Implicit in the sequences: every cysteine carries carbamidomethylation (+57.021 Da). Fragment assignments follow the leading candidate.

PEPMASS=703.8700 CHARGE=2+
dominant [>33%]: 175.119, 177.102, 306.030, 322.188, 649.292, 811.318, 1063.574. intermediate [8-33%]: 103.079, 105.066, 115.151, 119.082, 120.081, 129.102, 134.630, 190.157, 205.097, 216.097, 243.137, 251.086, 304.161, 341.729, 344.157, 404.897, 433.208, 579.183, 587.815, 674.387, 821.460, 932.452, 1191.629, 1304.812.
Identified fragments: 175.119 = y1 +R | 304.161 = y2 +E | 433.208 = y3 +E | 674.387 = y5 +KL | 821.460 = y6 +F | 1063.574 = y8 +LE | 1191.629 = y9 +Q | 216.097 = b2 +SQ | 344.157 = b3 +Q | 587.815 = y9-NH3++ | 120.081 = immonium F
Sequence: SQQLEFKLEER
Assignment confidence: high
Alternatives: n/a
Molecular formula: C61H99N17O21
Monoisotopic mass: 1405.7201 Da
Precursor error: +3.8 ppm
Cleavages seen: 7 of 10
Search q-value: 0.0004
From protein: Nesprin-2 (SYNE2, Q8WXH0)
Position in protein: 2826-2836
Measured neutral mass: 1405.725 Da
Stretches of unproven order: S1-Q2, L4-E5, K7-L8

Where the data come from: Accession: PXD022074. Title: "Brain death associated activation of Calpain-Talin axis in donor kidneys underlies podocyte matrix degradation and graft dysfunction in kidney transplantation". The origin of the sample is Homo sapiens. The sample: run type: fraction series; material: kidney cortex biopsy, pooled; fraction: gel slice 01. Digestion enzyme: trypsin. Note that the instrument was Q Exactive HF.